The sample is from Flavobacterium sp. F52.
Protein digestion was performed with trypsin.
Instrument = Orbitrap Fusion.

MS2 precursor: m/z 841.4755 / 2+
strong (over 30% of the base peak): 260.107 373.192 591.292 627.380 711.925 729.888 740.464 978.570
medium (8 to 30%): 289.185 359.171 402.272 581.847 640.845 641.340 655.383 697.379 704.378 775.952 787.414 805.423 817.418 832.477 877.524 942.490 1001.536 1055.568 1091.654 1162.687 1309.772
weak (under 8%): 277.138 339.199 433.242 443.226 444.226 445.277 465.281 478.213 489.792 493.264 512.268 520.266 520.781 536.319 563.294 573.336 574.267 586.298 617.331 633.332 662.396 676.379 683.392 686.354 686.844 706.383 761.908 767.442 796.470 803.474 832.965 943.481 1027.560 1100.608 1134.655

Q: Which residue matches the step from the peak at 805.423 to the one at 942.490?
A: Peak-to-peak difference 137.067; matches histidine (H), residue mass 137.059.

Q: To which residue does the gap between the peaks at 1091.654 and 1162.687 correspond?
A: The distance between the peaks is 71.033, which fits the residue mass of alanine (A), 71.037.

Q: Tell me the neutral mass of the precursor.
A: Take the m/z, subtract 1.00728, multiply what remains by 2, and you get 1680.936 Da.

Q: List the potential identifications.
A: MQIFAITHLPQIAAK
P(correct): 99%
Could also be: none in contention

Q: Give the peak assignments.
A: 260.107 -> b(2); 289.185 -> y(3); 339.199 -> internal-LPQ; 373.192 -> b(3); 402.272 -> y(4); 433.242 -> internal-FAIT; 445.277 -> internal-IFAI; 465.281 -> internal-ITHL; 489.792 -> y(9)++; 520.266 -> b(4); 573.336 -> y(11)-NH3++; 574.267 -> b(5)-NH3; 581.847 -> y(11)++; 591.292 -> b(5); 627.380 -> y(6); 640.845 -> b(11)++; 641.340 -> b(11)++ M+1; 655.383 -> y(12)++; 676.379 -> a(6); 697.379 -> b(12)++; 704.378 -> b(6); 711.925 -> y(13)++; 740.464 -> y(7); 767.442 -> y(14)-NH3++; 775.952 -> y(14)++; 787.414 -> b(7)-H2O; 805.423 -> b(7); 832.477 -> precursor-H2O++; 832.965 -> precursor-NH3++; 877.524 -> y(8); 942.490 -> b(8); 978.570 -> y(9); 1055.568 -> b(9); 1091.654 -> y(10); 1162.687 -> y(11); 1309.772 -> y(12)

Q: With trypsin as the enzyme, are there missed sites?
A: There are none.

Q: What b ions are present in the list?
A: b2, b3, b4, b5, b6, b7, b8, b9, b11 and b12.

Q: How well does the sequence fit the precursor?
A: The computed m/z is 841.4765; the error is therefore -1.2 ppm.

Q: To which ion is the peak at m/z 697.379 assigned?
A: Identity of m/z 697.379: b(12)++ - the first 12 residues (MQIFAITHLPQI), charge 2+.